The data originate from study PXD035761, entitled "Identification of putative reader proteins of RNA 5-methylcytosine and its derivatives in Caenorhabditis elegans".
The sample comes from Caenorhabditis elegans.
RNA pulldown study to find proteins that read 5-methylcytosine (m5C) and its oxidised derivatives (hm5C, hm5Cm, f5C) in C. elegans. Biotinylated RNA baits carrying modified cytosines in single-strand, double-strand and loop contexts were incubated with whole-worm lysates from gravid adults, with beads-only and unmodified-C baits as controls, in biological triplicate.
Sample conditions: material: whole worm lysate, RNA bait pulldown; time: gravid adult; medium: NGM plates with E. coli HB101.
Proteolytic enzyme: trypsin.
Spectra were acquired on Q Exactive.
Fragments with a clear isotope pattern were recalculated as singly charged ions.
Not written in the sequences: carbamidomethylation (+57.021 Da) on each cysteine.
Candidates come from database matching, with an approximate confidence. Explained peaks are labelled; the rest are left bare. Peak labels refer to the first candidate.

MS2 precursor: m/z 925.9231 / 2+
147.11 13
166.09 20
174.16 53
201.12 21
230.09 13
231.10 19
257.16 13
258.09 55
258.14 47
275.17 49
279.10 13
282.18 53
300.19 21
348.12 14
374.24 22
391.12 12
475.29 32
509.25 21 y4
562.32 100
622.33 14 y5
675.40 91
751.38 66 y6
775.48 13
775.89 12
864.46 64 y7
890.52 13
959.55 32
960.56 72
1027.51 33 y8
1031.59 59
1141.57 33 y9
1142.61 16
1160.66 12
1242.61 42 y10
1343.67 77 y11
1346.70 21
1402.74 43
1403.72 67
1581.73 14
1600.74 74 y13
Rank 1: YSPCTTNYLEINYGR
Probability: 0.99
Close rivals: n/a
Modified residues: only the fixed ones | Elemental formula: C81H119N21O27S | Calculated mass: 1849.8305 Da | Bond coverage: 9 of 14 | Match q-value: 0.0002 | From protein: Zinc metalloproteinase nas-34 (hch-1, Q21059) | Location: 412-426 | Observed mass: 1849.832 Da | Order not shown by the fragments: Y1-S2, P3-C4, N12-R15